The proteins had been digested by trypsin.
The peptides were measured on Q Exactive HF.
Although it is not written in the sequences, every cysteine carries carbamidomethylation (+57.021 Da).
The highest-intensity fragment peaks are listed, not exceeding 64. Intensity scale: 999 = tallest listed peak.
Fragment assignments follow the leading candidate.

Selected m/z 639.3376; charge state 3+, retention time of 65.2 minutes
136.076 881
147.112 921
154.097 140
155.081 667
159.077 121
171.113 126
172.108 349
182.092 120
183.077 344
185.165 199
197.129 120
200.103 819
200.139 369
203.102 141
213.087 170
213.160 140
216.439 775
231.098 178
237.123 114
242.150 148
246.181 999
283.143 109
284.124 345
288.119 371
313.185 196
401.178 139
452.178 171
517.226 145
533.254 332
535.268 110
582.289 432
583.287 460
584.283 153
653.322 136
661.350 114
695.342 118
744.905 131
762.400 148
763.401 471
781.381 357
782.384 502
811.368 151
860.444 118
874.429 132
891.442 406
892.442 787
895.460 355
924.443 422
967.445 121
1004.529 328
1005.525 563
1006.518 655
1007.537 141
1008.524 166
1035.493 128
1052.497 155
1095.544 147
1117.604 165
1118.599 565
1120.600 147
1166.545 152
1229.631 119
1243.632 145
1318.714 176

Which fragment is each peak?
m/z 147.112: y(1) +K
m/z 246.181: y(2) +V
m/z 533.254: y(5) +GDD
m/z 661.350: y(6) +K
m/z 762.400: y(7) +T
m/z 891.442: y(8) +E
m/z 1004.529: y(9) +I
m/z 1117.604: y(10) +L
m/z 200.103: b(2) +QA
m/z 182.092: b(2)-H2O
m/z 183.077: b(2)-NH3
m/z 283.143: b(3)-H2O
m/z 284.124: b(3)-NH3
m/z 582.289: b(6)-H2O
m/z 653.322: b(7)-H2O
m/z 781.381: b(8)-H2O
m/z 895.460: b(9)-NH3
m/z 1007.537: b(10)-H2O
m/z 1008.524: b(10)-NH3
m/z 172.108: a(2)
m/z 242.150: internal GLA
m/z 288.119: internal TEG
m/z 313.185: internal LAQ

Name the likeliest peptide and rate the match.
QATEGLAQLIETKGDDVK - 0.99

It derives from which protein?
Phosphoglucomutase (IGS65_002860, A0AAX1K4R5), residues 65 to 82.